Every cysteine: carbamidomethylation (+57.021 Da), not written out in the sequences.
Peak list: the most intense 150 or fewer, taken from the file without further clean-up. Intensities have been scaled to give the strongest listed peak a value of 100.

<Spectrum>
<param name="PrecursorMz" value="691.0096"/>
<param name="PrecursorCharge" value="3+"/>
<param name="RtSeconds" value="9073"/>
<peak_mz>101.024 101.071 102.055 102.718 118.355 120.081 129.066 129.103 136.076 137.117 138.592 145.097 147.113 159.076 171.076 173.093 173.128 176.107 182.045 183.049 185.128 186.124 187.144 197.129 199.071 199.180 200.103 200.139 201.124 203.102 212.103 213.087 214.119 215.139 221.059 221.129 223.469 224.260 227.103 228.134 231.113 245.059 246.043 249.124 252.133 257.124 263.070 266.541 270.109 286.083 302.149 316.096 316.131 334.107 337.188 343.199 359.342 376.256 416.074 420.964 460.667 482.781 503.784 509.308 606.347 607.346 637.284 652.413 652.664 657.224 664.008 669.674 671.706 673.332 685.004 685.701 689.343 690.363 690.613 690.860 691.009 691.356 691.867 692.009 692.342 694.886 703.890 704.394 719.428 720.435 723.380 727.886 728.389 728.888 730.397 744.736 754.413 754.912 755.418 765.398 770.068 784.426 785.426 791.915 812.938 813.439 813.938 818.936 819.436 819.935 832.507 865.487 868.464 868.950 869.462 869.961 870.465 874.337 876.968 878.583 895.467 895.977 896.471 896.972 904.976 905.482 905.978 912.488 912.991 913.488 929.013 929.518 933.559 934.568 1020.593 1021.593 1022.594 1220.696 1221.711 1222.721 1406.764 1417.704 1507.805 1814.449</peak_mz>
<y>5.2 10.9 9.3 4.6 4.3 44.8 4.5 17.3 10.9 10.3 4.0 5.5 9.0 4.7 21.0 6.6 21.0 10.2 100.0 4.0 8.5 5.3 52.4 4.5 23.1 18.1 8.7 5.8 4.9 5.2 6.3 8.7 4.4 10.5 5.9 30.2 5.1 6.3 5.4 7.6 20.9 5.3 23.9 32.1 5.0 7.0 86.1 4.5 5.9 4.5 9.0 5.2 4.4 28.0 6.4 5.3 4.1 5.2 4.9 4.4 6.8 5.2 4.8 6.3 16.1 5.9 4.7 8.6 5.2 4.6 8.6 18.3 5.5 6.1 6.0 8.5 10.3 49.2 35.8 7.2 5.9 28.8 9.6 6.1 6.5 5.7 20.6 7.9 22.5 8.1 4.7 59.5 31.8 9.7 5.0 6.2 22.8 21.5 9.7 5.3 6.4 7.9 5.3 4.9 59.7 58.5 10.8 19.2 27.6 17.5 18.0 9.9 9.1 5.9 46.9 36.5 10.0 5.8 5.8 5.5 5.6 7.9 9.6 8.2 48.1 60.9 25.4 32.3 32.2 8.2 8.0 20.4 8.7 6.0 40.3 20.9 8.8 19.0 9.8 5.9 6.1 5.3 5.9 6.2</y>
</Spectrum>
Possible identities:
1. DM[Oxidation]ATETDASLSTLLTETKK (very high)
Explained intensity: 39%
Backbone bonds with an ion: 14 of 18
Source protein: Tudor and KH domain-containing protein (TDRKH, Q9Y2W6)
Neutral mass: 2070.007 Da
Stretches of unproven order: D7-A8, S9-L10, T15-E16, T17-K18
Peak identities: 102.055 immonium E, 129.103 y(1)-H2O, 147.113 y(1), 199.071 b(2)-CH4SO, 245.059 b(2)-H2O, 263.070 b(2), 270.109 b(3)-CH4SO, 316.096 b(3)-H2O, 334.107 b(3), 376.256 y(3), 606.347 y(5), 607.346 y(5) iso1, 652.664 y(18)³⁺, 669.674 precursor-CH4SO³⁺, 685.004 precursor-H2O³⁺, 691.009 precursor³⁺, 694.886 y(13)-H2O²⁺, 703.890 y(13)²⁺, 704.394 y(13)²⁺ iso1, 719.428 y(6), 720.435 y(6) iso1, 754.413 y(14)²⁺, 754.912 y(14)²⁺ iso1, 755.418 y(14)²⁺ iso2, 818.936 y(15)²⁺, 819.436 y(15)²⁺ iso1, 819.935 y(15)²⁺ iso2, 832.507 y(7), 869.462 y(16)²⁺, 869.961 y(16)²⁺ iso1, 870.465 y(16)²⁺ iso2, 874.337 b(9)-CH4SO, 895.977 y(17)-H2O²⁺, 896.471 y(17)-NH3²⁺, 896.972 y(17)-NH3²⁺ iso1, 904.976 y(17)²⁺, 905.482 y(17)²⁺ iso1, 905.978 y(17)²⁺ iso2, 933.559 y(8), 934.568 y(8) iso1, 1020.593 y(9), 1021.593 y(9) iso1, 1022.594 y(9) iso2, 1220.696 y(11), 1406.764 y(13), 1507.805 y(14)

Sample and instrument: Material from Homo sapiens was analysed. Experimental condition: material: cells; strain: 143B.TK- and its rho0 derivative (mixed); method: SILAC labelling, Q Exactive; silac mix: rho0 cells versus parental 143B.TK- cells. The proteins were cleaved with trypsin. The spectra were recorded with HCD fragmentation.